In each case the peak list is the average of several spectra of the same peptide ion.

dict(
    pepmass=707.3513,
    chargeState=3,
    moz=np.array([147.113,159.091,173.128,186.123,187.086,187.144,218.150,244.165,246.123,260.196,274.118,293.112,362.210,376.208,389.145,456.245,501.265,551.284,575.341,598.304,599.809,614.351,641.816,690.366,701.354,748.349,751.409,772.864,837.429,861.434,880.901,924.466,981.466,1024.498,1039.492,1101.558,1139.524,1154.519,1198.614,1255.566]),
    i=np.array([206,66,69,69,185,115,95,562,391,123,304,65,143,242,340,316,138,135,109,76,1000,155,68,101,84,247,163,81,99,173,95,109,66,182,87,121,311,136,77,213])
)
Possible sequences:
* SDK[+58.0055]IIHLTDDSFDTDVLK (prob. 99%)
Mods: carboxymethylation on K3 | Molecular formula: C92H146N22O35 | Protein: Thioredoxin 1 (trxA, P0AA25) | Protein positions: 2-19 | Residues whose order the peaks leave open: S1-L7, T14-V16
Peak labels: 147.11 is y1, 260.20 is y2, 575.34 is y5, 598.30 is b5-NH3, 690.37 is y6, 837.43 is y7, 924.47 is y8, 1039.49 is y9, 1154.52 is y10, 1255.57 is y11

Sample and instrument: In terms of species, the sample is from Escherichia coli. The experiment used HCD for fragmentation.